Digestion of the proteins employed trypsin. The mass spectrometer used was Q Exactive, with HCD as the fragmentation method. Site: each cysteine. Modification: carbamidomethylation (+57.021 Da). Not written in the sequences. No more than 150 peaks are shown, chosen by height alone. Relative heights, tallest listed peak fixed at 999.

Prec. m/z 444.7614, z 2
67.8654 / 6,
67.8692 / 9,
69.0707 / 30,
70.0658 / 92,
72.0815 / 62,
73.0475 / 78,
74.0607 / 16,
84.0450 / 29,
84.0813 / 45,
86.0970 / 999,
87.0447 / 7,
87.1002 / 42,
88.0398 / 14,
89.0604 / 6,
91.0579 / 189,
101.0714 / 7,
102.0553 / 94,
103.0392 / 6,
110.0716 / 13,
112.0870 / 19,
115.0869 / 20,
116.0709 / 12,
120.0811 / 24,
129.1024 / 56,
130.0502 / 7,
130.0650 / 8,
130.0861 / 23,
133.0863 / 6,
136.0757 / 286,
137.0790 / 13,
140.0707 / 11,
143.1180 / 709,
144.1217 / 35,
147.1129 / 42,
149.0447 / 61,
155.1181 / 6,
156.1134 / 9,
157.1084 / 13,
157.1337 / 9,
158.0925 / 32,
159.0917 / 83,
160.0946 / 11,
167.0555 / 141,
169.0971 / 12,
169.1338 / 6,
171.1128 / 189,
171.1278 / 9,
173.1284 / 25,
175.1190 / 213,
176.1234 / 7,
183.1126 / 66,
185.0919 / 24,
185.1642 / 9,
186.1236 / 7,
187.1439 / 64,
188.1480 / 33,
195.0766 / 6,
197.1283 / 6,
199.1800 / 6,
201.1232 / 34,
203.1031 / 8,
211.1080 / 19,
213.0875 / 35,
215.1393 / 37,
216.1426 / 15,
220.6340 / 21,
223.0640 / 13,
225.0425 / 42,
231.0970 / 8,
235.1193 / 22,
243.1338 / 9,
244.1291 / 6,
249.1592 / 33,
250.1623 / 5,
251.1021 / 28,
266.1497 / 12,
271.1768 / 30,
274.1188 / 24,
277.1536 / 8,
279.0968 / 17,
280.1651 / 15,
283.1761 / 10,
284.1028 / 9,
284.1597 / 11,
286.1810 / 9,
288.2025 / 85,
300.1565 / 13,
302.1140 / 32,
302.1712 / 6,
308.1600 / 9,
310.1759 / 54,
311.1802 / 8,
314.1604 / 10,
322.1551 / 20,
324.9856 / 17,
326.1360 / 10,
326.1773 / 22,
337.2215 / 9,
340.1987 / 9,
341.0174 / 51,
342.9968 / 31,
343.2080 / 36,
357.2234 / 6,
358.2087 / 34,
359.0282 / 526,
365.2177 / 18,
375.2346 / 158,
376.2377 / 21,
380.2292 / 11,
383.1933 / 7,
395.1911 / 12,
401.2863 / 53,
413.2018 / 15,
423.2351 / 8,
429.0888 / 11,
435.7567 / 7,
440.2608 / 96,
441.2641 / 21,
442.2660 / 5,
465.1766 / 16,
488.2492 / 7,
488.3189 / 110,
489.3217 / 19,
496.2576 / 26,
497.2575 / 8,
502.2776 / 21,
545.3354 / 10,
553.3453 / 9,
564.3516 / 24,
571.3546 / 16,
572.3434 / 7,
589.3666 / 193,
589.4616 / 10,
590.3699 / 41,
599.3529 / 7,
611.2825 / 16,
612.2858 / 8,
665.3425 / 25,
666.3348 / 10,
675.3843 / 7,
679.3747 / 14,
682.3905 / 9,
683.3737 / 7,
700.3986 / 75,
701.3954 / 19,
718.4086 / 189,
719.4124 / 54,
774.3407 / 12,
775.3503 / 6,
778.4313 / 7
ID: GLETLSLR
Certainty: 99%
Mods: none
Elemental formula: C38H69N11O13
Calculated monoisotopic mass: 887.5076 Da
Precursor error: +0.7 ppm
Explained intensity: 55%
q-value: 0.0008
Measured neutral mass: 887.508 Da
Residues whose order the peaks leave open: G1-L2
Labelled peaks: imm. L/I (86.0970); a(2) (143.1180); y(1) (175.1190); y(5) (589.3666); b(2) (171.1128); y(6) (718.4086); y(3) (375.2346); y(4) (488.3189); imm. E (102.0553); y(2) (288.2025); y(6)-H2O (700.3986); LS-H2O internal (183.1126); TL-CO internal (187.1439); y(6) M+1 (719.4124); imm. L/I M+1 (87.1002); y(5) M+1 (590.3699); TL internal (215.1393); a(2) M+1 (144.1217); ET-H2O internal (213.0875); LS internal (201.1232); y(3)-NH3 (358.2087); y(1)-NH3 (158.0925); y(2)-NH3 (271.1768); imm. E-H2O (84.0450); LS-CO internal (173.1284); y(3) M+1 (376.2377); imm. R-NH3 (112.0870); y(4) M+1 (489.3217); y(6)-H2O M+1 (701.3954); y(5)-H2O (571.3546); imm. T (74.0607); b(3) (300.1565); y(1)-H2O (157.1084); TLS-H2O internal (284.1597); LE internal (243.1338); y(5)-H2O²⁺ (286.1810); ET internal (231.0970); ET-CO internal (203.1031); b(4)-H2O (383.1933); precursor-H2O²⁺ (435.7567); y(1) M+1 (176.1234); y(5)-NH3 (572.3434); TL-H2O internal (197.1283); TLS internal (302.1712); y(3)-H2O (357.2234)